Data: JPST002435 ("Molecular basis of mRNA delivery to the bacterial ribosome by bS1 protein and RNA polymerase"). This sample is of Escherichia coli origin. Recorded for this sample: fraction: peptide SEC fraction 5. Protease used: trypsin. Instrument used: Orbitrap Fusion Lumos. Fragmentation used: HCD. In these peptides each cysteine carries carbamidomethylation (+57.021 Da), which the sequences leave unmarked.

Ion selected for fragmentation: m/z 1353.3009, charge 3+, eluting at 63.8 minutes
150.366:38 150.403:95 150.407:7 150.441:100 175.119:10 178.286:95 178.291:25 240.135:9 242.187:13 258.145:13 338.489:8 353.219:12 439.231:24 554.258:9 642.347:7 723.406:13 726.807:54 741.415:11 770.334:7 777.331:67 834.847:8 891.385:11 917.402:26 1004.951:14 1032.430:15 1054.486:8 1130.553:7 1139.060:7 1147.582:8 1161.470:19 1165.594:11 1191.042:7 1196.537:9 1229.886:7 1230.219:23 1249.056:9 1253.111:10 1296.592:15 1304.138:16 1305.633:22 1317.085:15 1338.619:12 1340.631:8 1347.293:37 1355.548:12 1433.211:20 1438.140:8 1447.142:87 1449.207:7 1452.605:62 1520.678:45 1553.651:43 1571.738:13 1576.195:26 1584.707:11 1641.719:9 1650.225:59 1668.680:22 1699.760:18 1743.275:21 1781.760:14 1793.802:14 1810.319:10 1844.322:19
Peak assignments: 175.119 y1, 439.231 y3, 554.258 y4, 770.334 y6, 917.402 y7, 1032.430 y8, 1161.470 y9, 1355.548 y11, 1452.605 y12, 726.807 y12^2+, 1553.651 y13, 777.331 y13^2+, 1668.680 y14, 834.847 y14^2+, 1781.760 y15, 891.385 y15^2+, 1004.951 y17^2+, 1054.486 y18^2+, 1191.042 y20^2+, 1317.085 y22^2+, 1447.142 y24^2+, 1520.678 y25^2+, 1584.707 y26^2+, 1650.225 y27^2+, 1699.760 y28^2+, 1743.275 y29^2+, 1793.802 y30^2+, 1844.322 y31^2+, 1296.592 y33^3+, 258.145 b3, 1165.594 b11, 1139.060 b20^2+, 1253.111 b22^2+, 1449.207 b26^2+, 1810.319 b32^2+, 1438.140 y24-H2O^2+, 1576.195 y26-NH3^2+, 1641.719 y27-NH3^2+, 240.135 b3-H2O, 353.219 b4-H2O, 642.347 b7-H2O, 741.415 b8-H2O, 1147.582 b11-H2O, 1130.553 b20-NH3^2+, 1347.293 precursor-H2O^3+
Potential peptides:
#1 GISITTSVMQFPYHDCLVNLLDTPGHEDFSEDTYR [99%]
Elemental formula: C178H265N45O60S2 | Error: +7.4 ppm | Share of listed intensity explained: 64% | Protein match: Peptide chain release factor 3 (prfC, P0A7I6) | Species: Escherichia coli | Neutral mass: 4056.881 Da | Order not fixed by the main ion series: G1-I2, P12-Y13, H14-D15, C16-L17, N19-L20, G25-H26, S30-E31, T33-Y34